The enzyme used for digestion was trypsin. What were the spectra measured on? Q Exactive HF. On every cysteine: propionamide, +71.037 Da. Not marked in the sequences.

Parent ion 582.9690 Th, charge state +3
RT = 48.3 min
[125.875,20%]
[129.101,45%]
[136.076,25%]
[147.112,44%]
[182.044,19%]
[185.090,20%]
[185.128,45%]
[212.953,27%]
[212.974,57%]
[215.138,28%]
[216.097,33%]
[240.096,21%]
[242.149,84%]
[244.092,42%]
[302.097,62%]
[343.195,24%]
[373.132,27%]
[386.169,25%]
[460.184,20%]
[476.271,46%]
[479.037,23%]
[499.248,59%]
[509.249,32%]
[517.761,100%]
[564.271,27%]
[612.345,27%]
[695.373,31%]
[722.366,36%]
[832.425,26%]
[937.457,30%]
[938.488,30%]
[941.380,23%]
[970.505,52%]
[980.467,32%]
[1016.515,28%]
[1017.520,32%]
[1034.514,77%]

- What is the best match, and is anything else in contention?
  IQEQLTPSQM(+15.99)VSLEK
Estimated confidence: secure, 99%

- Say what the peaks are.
  147.112,y1
476.271,y4
722.366,y6
937.457,y8
1034.514,y9
517.761,y9^2
242.149,b2
499.248,b4
129.101,y1-H2O
832.425,y7-H2O
1016.515,y9-H2O
509.249,y9-NH3^2
695.373,b6-H2O
343.195,a3
185.090,int PS
215.138,int LT
216.097,int SQ
460.184,int PSQM(+15.99)
1017.520,y9-H2O 13C

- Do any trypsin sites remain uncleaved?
  Count: 0.